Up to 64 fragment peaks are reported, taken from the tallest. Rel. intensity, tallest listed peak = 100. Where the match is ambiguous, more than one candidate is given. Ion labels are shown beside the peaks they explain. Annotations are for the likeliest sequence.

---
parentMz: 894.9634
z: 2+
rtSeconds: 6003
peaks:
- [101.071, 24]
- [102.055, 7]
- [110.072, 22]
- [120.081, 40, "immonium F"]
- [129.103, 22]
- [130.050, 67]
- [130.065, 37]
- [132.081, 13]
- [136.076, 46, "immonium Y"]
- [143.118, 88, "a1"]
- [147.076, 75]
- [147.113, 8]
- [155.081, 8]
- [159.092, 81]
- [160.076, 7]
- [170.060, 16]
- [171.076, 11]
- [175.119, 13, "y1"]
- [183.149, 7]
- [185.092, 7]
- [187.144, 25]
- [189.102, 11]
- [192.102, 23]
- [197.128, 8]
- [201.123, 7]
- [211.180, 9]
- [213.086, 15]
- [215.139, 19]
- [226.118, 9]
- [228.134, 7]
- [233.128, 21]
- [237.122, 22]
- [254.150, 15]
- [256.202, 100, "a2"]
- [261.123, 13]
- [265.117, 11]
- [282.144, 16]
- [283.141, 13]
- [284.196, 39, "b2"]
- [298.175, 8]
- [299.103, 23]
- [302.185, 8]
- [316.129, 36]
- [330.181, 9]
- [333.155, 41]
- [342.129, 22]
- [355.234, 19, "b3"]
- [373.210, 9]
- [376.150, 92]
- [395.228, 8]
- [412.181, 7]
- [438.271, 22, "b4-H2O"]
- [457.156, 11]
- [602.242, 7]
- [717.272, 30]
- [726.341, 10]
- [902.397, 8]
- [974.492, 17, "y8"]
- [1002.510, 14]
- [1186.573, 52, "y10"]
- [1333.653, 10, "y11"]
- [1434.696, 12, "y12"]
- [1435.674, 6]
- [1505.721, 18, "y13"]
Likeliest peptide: [Carbamidomethyl]-LIATFPDTLTYSAYR
Confidence: 0.30
Lower-ranked matches: another sequence or form - 0.70

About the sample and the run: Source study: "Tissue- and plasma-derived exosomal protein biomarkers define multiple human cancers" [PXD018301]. Organisms in this study: Homo sapiens and Mus musculus. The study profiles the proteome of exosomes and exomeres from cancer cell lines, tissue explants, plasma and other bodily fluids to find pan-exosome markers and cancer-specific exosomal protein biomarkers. Recorded for this sample: strain: Pan02 (pancreatic cancer cell line); material: exosomes from cell culture supernatant; extract: sequential ultracentrifugation, tryptic digest. Digest: trypsin. Frag. method: HCD.